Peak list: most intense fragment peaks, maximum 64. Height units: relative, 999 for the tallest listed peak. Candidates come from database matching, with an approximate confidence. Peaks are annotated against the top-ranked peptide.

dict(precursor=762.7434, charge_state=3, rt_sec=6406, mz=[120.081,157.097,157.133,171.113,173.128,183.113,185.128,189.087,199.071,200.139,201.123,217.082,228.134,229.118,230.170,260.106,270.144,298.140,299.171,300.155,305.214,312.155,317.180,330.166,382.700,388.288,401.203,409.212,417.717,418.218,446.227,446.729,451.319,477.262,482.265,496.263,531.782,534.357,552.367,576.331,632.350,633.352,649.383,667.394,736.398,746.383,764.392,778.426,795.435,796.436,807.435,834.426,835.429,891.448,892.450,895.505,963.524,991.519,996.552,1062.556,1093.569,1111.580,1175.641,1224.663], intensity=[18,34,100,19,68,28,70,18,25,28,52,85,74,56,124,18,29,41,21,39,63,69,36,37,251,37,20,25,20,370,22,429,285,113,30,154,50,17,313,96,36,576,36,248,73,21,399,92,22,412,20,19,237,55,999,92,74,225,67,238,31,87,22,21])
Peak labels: 451.319 y1 +K[TMTpro], 552.367 y2 +T, 667.394 y3 +D, 796.436 y4 +E, 895.505 y5 +V, 996.552 y6 +T, 1111.580 y7 +D, 1224.663 y8 +I, 477.262 b2 +[TMTpro]-GD, 576.331 b3 +V, 633.352 b4 +G, 764.392 b5 +M, 835.429 b6 +A, 892.450 b7 +G, 991.519 b8 +V, 1062.556 b9 +A, 1175.641 b10 +I, 534.357 y2-H2O, 649.383 y3-H2O, 778.426 y4-H2O, 1093.569 y7-H2O, 746.383 b5-H2O, 736.398 a5, 807.435 a6, 963.524 a8, 157.097 internal VG, 157.133 internal AI-CO, 171.113 internal VA, 173.128 internal TV-CO, 183.113 internal TV-H2O, 185.128 internal AI, 189.087 internal DT-CO, 199.071 internal DT-H2O, 201.123 internal TV, 217.082 internal DT, 228.134 internal AGV, 229.118 internal ID, 260.106 internal GMA, 299.171 internal AGVA, 300.155 internal AID, 312.155 internal IDT-H2O, 330.166 internal IDT, 401.203 internal AIDT, 305.214 intact tag
Putative IDs:
1) [TMTpro]-GDVGMAGVAIDTVEDTK[TMTpro]	almost certain
Modified residues: a TMTpro tag on the N-terminus and a TMTpro tag on K17; Calculated mass: 2285.2070 Da; Mass error: +0.6 ppm; Matched intensity: 76%; Bond coverage: 15 of 16; From protein: Methylmalonyl-CoA mutase, mitochondrial (MMUT, P22033); Species: Homo sapiens

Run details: Organism of origin: Homo sapiens. The protein sample was treated with trypsin for digestion. Precursors were fragmented using HCD; instrument: Orbitrap Exploris 480.